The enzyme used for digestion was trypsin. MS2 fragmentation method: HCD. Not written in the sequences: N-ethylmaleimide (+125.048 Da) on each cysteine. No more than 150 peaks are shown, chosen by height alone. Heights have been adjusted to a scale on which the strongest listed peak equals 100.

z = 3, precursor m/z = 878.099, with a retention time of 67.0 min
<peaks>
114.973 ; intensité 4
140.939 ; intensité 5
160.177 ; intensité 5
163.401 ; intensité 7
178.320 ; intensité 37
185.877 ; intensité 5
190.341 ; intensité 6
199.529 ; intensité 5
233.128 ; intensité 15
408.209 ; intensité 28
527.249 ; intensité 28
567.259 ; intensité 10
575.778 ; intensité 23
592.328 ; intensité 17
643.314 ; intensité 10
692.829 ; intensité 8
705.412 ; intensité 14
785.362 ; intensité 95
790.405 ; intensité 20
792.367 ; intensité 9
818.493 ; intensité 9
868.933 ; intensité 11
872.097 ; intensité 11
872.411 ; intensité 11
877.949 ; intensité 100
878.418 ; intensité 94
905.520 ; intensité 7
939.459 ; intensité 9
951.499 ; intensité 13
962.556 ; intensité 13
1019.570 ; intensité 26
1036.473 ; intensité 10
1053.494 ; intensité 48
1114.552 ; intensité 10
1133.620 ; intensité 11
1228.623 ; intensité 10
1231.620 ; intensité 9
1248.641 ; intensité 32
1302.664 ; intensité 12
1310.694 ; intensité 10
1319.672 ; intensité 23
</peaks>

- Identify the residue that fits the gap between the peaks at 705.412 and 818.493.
  The observed gap, 113.081, agrees with the residue mass of leucine or isoleucine (L/I), 113.084.

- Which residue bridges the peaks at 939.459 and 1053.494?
  The two peaks differ by 114.035; this matches asparagine (N), residue mass 114.043.

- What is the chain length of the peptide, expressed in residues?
  Number of residues: 25.

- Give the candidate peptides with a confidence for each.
  MGPIQHQFNPYADNGGSILAISSSK
Conf.: very strong

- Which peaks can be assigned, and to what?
  y4: 408.209
b9++: 527.249
b10-NH3++: 567.259
b10++: 575.778
y6: 592.328
b12++: 692.829
y7: 705.412
y16++: 790.405
b7: 792.367
y8: 818.493
p-H2O+++: 872.097
p-NH3+++: 872.411
y9: 905.520
b8: 939.459
y10: 962.556
y11: 1019.570
b9-NH3: 1036.473
b9: 1053.494
y12: 1133.620
y13-NH3: 1231.620
y13: 1248.641
y14-NH3: 1302.664
y14: 1319.672

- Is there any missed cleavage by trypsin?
  None.

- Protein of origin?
  20S proteasome subunit beta 6 (AAT19DRAFT_10793, A0A2S9ZXZ9, Rhodotorula toruloides), residues 1 to 25.

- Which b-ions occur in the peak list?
  b7, b8, b9, b10 and b12.